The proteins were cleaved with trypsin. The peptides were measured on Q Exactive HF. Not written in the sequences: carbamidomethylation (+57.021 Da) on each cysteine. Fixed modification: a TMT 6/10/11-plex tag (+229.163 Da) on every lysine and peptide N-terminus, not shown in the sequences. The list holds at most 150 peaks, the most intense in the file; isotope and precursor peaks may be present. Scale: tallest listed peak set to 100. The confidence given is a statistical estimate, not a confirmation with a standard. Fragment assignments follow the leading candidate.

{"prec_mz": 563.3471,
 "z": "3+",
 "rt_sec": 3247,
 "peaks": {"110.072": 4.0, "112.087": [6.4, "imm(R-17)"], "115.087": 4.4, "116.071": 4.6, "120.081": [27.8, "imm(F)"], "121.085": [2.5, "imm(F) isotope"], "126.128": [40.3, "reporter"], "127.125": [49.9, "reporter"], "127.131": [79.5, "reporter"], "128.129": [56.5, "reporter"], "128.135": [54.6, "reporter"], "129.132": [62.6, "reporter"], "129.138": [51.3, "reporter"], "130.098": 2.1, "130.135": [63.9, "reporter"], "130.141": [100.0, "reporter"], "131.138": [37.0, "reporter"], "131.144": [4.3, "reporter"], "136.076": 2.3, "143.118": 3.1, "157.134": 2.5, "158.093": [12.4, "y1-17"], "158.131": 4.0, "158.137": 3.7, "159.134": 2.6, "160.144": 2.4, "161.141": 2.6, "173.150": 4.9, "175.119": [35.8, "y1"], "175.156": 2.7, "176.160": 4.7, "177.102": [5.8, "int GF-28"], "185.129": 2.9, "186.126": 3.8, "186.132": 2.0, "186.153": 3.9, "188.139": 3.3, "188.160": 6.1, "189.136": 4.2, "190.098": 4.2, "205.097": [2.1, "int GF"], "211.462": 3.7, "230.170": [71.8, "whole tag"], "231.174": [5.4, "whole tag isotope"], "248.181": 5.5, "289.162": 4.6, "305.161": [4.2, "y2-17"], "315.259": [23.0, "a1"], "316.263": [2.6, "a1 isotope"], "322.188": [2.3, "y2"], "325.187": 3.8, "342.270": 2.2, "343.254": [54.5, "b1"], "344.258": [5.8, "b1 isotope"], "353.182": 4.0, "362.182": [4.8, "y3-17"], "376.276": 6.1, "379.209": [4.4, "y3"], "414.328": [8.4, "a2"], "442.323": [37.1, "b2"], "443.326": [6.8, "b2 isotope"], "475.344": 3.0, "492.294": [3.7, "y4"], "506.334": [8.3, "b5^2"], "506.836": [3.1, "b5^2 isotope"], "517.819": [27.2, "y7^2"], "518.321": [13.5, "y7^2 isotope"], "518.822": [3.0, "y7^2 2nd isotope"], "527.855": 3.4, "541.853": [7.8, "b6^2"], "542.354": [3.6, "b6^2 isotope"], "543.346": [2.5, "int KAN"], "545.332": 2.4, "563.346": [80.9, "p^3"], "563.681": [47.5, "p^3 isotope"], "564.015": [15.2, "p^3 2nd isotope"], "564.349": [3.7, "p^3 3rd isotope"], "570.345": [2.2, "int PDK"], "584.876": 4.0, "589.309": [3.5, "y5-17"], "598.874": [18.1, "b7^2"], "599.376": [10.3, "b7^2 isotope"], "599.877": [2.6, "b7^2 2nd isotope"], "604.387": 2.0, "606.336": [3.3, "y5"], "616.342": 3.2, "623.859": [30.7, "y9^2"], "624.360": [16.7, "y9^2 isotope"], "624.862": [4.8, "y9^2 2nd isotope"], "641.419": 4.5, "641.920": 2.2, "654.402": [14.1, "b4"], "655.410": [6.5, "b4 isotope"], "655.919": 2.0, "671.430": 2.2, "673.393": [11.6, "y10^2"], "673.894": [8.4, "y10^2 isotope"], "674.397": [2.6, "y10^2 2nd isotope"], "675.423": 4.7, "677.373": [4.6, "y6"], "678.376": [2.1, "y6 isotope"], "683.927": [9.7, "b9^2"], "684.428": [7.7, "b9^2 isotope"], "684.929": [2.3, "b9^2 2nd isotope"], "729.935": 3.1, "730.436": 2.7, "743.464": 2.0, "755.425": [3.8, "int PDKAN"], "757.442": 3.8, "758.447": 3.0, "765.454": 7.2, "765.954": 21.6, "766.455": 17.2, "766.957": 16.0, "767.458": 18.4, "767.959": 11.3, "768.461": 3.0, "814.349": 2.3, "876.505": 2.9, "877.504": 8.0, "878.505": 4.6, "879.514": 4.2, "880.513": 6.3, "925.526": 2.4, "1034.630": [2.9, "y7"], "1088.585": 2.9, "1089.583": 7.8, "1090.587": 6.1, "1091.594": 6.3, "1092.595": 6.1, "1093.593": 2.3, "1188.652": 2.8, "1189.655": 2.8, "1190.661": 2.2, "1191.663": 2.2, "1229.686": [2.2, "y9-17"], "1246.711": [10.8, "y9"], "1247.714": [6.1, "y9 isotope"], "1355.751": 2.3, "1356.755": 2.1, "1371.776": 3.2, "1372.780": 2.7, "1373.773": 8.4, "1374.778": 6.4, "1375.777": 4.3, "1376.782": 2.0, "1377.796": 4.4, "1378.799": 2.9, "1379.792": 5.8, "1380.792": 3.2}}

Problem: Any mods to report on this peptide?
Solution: No, nothing to report.

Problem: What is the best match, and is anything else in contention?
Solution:
1) LVPDKANLGFR [99%]

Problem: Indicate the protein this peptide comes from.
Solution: Photosystem I P700 chlorophyll a apoprotein A1 (psaA, Q31LJ0), residues 573 to 583.